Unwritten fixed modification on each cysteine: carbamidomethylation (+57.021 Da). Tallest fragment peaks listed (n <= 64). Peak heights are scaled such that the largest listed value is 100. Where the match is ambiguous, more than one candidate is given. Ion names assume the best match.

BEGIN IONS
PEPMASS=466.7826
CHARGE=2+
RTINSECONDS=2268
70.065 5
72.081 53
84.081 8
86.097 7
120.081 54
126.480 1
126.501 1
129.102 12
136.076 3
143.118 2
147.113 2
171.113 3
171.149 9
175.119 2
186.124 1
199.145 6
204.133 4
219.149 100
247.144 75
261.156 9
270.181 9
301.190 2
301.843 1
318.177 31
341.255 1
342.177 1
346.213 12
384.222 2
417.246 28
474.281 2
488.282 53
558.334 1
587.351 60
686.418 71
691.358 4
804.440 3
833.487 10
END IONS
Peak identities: y(1) 147.11, y(2) 204.13, y(3) 261.16, y(4) 318.18, y(5) 417.25, y(6) 488.28, y(7) 587.35, y(8) 686.42, y(9) 833.49, b(2) 247.14, b(3) 346.21, y(1)-H2O 129.10, y(2)-H2O 186.12, a(2) 219.15, internal-VA-CO 143.12, internal-VA 171.11, internal-VV-CO 171.15, internal-VV 199.15, internal-VVA 270.18, V immonium 72.08, K-NH3 immonium 84.08, F immonium 120.08
Interpretation: VFVVAVGGGK, probability 0.99
Molecular formula: C44H73N11O11 | Theoretical neutral mass: 931.5491 Da | Intensity explained: 94% | Backbone bonds with an ion: 9 of 9 | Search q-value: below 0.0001 | Source protein: GH64 domain-containing protein (SMACR_05339, A0A8S8ZZV5) | Neutral mass: 931.551 Da | Order not fixed by the main ion series: none

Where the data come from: The biological material was derived from Sordaria macrospora. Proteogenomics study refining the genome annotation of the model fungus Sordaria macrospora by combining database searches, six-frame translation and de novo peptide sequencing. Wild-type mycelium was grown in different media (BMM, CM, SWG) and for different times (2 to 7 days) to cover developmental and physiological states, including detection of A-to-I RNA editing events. Recorded for this sample: strain: R19027 (wild type); genotype: wild type; genome: PRJNA391581; material: mycelium; time: 7 days; medium: BMM liquid medium; method: trypsin digestion, pH 8. Proteins were subjected to digestion with trypsin.